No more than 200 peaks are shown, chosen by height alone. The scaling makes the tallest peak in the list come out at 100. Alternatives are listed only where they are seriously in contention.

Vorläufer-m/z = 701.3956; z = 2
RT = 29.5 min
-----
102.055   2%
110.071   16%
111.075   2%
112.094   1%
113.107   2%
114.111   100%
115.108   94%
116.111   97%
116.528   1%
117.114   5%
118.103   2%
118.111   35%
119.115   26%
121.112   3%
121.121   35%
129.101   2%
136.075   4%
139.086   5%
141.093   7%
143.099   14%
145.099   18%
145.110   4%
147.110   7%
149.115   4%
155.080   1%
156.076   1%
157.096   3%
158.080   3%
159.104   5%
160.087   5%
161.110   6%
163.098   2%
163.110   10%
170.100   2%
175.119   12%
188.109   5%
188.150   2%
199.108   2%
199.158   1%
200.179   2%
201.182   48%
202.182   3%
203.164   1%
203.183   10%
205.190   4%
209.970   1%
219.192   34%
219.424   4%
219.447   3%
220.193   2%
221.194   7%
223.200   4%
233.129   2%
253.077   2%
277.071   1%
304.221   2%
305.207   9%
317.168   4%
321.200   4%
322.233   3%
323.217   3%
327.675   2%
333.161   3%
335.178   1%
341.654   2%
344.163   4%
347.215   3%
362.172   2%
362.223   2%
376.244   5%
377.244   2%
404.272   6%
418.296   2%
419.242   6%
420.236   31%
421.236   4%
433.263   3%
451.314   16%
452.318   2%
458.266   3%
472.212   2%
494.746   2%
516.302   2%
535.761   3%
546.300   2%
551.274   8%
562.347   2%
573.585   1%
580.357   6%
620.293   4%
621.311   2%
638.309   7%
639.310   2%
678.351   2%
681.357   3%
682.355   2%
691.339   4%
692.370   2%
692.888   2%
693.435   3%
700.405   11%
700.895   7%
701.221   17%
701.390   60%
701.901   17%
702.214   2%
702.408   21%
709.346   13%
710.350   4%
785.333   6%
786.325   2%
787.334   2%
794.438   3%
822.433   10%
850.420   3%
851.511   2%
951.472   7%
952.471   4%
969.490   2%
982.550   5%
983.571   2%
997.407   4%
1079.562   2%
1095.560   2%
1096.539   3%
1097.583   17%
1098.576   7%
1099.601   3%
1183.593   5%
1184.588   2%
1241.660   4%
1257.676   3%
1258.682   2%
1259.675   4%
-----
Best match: [+304.2054]-DMSAIEK[+304.2054] - 99%
Chemical formula: C46[13C]14H104N14[15N]2O19S
Monoisotopic mass: 1400.7795 Da
Error: -2.0 ppm
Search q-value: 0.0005
Order not shown by the fragments: none
Fragment matches:
102.055  E immonium
113.107  reporter ion
114.111  reporter ion
115.108  reporter ion
116.111  reporter ion
117.114  reporter ion
118.103  reporter ion
118.111  reporter ion
119.115  reporter ion
121.112  reporter ion
121.121  reporter ion
420.236  b1
421.236  b1 iso1
451.314  y1
452.318  y1 iso1
551.274  b2
562.347  y2-H2O
580.357  y2
620.293  b3-H2O
638.309  b3
639.310  b3 iso1
691.339  b4-H2O
693.435  y3
701.390  precursor++
709.346  b4
710.350  b4 iso1
794.438  a5
822.433  b5
851.511  y5
951.472  b6
952.471  b6 iso1
982.550  y6

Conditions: The sample was sourced from Penaeus vannamei. The sample: material: hepatopancreas; treatment: white spot syndrome virus infection; time: 12 h post infection. Enzyme used for proteolysis: trypsin. Instrument = Q Exactive HF.